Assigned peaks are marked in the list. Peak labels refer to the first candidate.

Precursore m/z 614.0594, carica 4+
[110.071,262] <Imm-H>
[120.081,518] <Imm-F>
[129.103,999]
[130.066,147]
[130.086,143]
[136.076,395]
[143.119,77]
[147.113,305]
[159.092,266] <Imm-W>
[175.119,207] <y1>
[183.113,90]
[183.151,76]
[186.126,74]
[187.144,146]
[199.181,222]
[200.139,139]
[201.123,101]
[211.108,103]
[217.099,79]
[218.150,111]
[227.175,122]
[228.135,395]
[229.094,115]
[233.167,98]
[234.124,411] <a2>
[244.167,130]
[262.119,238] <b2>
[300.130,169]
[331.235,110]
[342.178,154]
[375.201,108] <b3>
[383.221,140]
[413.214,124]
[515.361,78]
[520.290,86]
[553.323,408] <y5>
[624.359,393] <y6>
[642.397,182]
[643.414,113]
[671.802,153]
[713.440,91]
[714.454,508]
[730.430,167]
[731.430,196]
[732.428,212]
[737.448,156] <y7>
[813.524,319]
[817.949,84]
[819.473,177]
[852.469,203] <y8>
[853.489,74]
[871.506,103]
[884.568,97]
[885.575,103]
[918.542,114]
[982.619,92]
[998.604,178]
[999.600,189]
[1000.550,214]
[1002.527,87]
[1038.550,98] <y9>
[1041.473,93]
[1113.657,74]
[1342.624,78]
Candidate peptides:
- NFLPGHHQAINGEWDLAGIAHR	0.90
Mods: none | Elemental formula: C110H161N35O30 | Precursor mass error: -2.6 ppm | Share of listed intensity explained: 27% | Bond coverage: 8 of 21 | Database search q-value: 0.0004 | Measured neutral mass: 2452.208 Da
Probably co-isolated: INNAVAQALLAK [z=2] - 147.113 y1, 218.150 y2, 228.135 b2, 331.235 y3, 342.178 b3, 413.214 b4, 643.414 y6, 714.454 y7, 813.524 y8, 998.604 y10

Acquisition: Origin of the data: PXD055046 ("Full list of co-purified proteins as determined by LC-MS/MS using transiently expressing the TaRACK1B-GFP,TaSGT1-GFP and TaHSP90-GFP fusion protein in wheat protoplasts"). This one is from Triticum aestivum. Sample details: material: protoplasts; genotype: transient expression of TaSGT1-GFP; treatment: bait TaSGT1-GFP; time: 16 h after transfection; extract: immunoprecipitation eluate. The digest was prepared with trypsin. Tandem mass spectra were obtained by HCD.